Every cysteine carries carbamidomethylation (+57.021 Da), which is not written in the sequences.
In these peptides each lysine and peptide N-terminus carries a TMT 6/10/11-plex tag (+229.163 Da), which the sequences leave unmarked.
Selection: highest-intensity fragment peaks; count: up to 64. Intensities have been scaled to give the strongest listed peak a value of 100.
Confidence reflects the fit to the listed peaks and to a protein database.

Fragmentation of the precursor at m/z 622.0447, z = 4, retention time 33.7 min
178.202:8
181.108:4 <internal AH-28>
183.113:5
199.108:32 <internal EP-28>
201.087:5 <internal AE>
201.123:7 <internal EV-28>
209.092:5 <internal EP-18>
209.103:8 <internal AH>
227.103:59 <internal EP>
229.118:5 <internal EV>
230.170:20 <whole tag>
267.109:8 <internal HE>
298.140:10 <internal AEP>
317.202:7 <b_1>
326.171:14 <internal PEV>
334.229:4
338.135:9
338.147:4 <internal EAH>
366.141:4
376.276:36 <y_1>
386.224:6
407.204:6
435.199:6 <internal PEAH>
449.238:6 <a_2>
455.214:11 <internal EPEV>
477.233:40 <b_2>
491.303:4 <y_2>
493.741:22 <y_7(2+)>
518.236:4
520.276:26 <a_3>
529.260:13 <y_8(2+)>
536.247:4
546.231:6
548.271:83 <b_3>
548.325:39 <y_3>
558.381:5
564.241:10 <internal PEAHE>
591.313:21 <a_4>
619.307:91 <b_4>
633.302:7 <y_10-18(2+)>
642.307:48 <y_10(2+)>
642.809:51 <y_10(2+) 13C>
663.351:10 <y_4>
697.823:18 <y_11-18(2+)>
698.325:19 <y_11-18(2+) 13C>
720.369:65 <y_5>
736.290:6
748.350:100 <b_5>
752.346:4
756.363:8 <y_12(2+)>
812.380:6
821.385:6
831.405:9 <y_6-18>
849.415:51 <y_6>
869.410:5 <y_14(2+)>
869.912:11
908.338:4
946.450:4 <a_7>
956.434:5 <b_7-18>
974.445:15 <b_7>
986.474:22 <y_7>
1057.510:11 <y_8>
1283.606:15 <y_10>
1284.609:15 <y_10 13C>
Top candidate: SCAAEPEVEPEAHEGDGDK (0.99)
Modifications: only the fixed ones; Monoisotopic mass: 2484.1480 Da; Share of listed intensity explained: 92%; Cleavages seen: 15 of 18; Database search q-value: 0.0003; Species: Mus musculus; Neutral mass: 2484.150 Da; Order not fixed by the main ion series: P6-E7, V8-E9, P10-E11

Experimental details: Sample species: Mus musculus. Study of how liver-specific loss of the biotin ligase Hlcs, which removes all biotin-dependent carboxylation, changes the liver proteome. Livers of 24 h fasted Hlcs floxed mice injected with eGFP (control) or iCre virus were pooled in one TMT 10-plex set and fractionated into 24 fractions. Conditions of this sample: run type: fraction series; material: liver; genotype: Hlcs floxed; time: 24 h fasted; tmt mix: eGFP-injected control and iCre-injected Hlcs liver knockout; fraction: 16. Digestion was done with trypsin. The measurements used Orbitrap Fusion Lumos as the mass spectrometer and HCD for fragmentation.